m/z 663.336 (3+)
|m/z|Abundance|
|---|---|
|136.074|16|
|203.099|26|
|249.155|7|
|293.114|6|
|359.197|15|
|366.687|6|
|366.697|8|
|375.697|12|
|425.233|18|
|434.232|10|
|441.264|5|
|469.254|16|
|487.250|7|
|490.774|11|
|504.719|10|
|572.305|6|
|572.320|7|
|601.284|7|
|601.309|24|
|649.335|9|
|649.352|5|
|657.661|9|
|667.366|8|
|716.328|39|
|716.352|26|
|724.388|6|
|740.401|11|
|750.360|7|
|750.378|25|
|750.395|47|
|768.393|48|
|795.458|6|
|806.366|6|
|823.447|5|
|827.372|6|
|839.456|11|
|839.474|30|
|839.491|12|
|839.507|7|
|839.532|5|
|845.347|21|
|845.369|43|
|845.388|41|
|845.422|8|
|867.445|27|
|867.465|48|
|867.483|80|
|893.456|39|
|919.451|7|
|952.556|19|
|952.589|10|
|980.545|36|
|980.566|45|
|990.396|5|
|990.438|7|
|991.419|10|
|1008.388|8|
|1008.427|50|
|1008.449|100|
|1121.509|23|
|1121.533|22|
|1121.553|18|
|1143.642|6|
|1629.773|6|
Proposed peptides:
- RPGSAPTTVIYEDNQRPS	99%
PTMs: none
Bonds covered: 11 of 17
Protein: Immunoglobulin lambda variable 6-57 (IGLV6-57, P01721)
Position in protein: 59-76
Interpreted peaks: {"y2 +PS": 203.099, "y3 +R": 359.197, "y4 +Q": 487.250, "y5 +N": 601.309, "y6 +D": 716.328, "y7 +E": 845.369, "y8 +Y": 1008.449, "y8++": 504.719, "y9 +I": 1121.533, "b5": 469.254, "b7 +PT": 667.366, "b8 +T": 768.393, "b9 +V": 867.465, "b9++": 434.232, "b10 +I": 980.545, "b10++": 490.774, "b11 +Y": 1143.642, "b11++": 572.305, "b15": 1629.773, "b16++ +R": 893.456, "y7-H2O": 827.372, "y8-H2O": 990.438, "y8-NH3": 991.419, "b7-H2O": 649.335, "b8-H2O": 750.395, "b8-H2O++": 375.697, "b9-H2O++": 425.233, "b15-H2O++": 806.366, "a8": 740.401, "a9": 839.474, "a10": 952.556, "p-NH3+++": 657.661, "internal-YE": 293.114, "imm(Y)": 136.074}

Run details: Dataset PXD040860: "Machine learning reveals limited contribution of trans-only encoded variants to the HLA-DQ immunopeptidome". Sample origin: Homo sapiens. Experimental condition: run type: fraction series; strain: IHW09093; material: HLA-homozygous B lymphoblastoid cells; medium: RPMI with 15% fetal bovine serum and sodium pyruvate; extract: HLA-DQ-bound peptides (SPVL3 antibody affinity eluate); fraction: RP-HPLC fraction 18. The analysis was done without digesting the sample with a protease. Data acquired on TripleTOF 5600.